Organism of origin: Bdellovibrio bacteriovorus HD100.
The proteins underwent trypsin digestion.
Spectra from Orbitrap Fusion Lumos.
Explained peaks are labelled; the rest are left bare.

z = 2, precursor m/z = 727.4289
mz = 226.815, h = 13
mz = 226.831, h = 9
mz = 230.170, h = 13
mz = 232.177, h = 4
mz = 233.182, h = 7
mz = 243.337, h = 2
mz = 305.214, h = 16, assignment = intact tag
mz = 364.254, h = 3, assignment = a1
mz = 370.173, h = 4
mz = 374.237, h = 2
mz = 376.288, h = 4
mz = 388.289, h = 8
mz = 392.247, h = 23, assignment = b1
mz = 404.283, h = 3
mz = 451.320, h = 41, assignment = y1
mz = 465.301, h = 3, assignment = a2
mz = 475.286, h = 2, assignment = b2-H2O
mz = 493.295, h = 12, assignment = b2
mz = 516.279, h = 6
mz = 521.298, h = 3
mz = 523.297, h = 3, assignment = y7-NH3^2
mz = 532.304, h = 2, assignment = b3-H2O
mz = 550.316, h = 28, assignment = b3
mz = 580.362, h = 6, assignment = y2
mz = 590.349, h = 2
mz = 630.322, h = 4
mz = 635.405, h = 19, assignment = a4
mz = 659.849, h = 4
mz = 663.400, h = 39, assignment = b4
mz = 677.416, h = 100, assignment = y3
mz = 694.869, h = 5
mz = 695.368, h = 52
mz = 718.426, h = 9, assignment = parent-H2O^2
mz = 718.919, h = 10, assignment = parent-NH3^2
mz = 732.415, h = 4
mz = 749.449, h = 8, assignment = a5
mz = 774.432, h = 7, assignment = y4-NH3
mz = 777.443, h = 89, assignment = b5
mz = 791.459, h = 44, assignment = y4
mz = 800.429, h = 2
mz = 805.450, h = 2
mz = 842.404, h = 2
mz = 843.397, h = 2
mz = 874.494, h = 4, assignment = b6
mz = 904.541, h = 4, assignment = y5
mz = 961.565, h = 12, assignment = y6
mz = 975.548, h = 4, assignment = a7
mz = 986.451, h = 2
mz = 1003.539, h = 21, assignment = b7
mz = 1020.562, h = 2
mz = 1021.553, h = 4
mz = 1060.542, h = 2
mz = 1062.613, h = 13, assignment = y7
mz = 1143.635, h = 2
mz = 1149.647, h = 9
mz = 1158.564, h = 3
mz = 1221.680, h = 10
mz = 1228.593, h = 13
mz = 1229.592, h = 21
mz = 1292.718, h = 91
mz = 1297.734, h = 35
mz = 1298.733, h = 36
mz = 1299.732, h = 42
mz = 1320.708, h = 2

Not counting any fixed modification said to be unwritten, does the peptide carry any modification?
Yes, the peptide is modified: a TMTpro tag on the N-terminus and a TMTpro tag on K8.

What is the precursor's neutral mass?
1452.843 Da [(m/z − 1.00728) × 2].

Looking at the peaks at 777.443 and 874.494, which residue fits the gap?
Observed difference: 97.051. Matching residue: proline (P). Residue mass: 97.053.

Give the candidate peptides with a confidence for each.
[TMTpro]-STGINPEK[TMTpro], confident

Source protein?
Uncharacterized protein (Bd2498, Q6MKA8), residues 141 to 148.

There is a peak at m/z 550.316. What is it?
For m/z 550.316, the assignment is b3: the first 3 residues (STG), charge 1+.

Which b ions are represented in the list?
b1, b2, b3, b4, b5, b6 and b7.